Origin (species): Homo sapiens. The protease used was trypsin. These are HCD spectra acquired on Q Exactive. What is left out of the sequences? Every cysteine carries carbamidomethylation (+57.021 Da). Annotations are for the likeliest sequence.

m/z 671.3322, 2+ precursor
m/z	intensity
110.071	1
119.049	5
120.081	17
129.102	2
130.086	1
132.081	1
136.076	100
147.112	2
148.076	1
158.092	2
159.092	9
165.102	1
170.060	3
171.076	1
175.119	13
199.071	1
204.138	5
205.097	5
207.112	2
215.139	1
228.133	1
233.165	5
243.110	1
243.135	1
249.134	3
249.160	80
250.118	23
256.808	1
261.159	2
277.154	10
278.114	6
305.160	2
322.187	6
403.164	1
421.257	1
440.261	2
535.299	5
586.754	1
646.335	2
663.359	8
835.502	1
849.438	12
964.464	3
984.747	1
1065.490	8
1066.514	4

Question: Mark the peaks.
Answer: imm F (120.081); imm Y (136.076); y1-NH3 (158.092); imm W (159.092); y1 (175.119); internal-IT (215.139); internal-QN (243.110); a2 (249.160); b2 (277.154); y2-NH3 (305.160); y2 (322.187); internal-TDW (403.164); y3 (421.257); y4 (535.299); y5-NH3 (646.335); y5 (663.359); y6 (849.438); y7 (964.464)

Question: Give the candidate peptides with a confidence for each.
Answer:
1) YITDWQNVFR [0.99]